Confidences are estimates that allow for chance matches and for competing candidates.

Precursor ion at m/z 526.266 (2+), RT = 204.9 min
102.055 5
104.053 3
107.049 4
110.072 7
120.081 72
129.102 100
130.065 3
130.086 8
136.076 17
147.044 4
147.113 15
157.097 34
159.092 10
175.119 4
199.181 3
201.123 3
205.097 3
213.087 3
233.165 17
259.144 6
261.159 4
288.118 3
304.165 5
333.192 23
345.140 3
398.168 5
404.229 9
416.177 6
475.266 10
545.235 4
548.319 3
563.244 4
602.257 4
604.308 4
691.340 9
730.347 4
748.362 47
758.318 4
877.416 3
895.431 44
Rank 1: [Carbamyl]-IFGSEAAWK (almost certain)
Modified residues: carbamylation on the N-terminus; Elemental formula: C49H70N12O14; Calculated mass: 1050.5134 Da; Matched intensity: 79%; Backbone bonds with an ion: 8 of 8; Organism: Homo sapiens; Measured neutral mass: 1050.517 Da
Peaks accounted for:
- 147.113: y1
- 333.192: y2
- 404.229: y3
- 475.266: y4
- 604.308: y5
- 691.340: y6
- 748.362: y7
- 895.431: y8
- 157.097: b1
- 304.165: b2
- 130.086: y1-NH3
- 730.347: y7-H2O
- 877.416: y8-H2O
- 129.102: a1
- 205.097: FG internal
- 288.118: SEA internal
- 345.140: GSEA internal
- 102.055: Imm-E
- 120.081: Imm-F
- 159.092: Imm-W

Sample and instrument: Species: Homo sapiens. Enzyme: trypsin. Fragmentation was done with HCD.